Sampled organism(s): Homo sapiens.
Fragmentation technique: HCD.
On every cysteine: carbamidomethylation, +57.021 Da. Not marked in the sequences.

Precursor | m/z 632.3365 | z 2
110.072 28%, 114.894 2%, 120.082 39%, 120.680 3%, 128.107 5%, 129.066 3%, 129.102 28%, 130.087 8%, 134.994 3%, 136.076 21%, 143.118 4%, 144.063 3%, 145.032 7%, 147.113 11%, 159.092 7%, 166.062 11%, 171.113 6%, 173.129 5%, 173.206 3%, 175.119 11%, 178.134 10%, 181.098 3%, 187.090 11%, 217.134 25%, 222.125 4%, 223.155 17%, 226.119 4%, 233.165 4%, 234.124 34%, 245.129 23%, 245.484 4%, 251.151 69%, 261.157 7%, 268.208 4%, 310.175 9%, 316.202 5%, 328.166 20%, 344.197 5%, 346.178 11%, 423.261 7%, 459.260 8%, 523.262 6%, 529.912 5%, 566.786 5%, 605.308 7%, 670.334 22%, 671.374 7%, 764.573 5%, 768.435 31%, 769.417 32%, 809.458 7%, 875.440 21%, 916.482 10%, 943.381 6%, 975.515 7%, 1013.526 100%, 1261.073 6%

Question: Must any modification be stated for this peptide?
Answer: No, none.

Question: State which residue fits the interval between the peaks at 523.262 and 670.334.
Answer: Taking the difference yields 147.072, in agreement with phenylalanine (F), residue mass 147.068.

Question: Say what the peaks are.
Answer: 175.119 y1; 523.262 y4; 670.334 y5; 916.482 y7; 1013.526 y8; 251.151 b2; 223.155 a2; 217.134 internal-PF-CO; 245.129 internal-PF; 344.197 internal-PFV; 110.072 imm H; 120.082 imm F; 136.076 imm Y

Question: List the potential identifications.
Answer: LHPFVFGQYR
Probability correct: 99%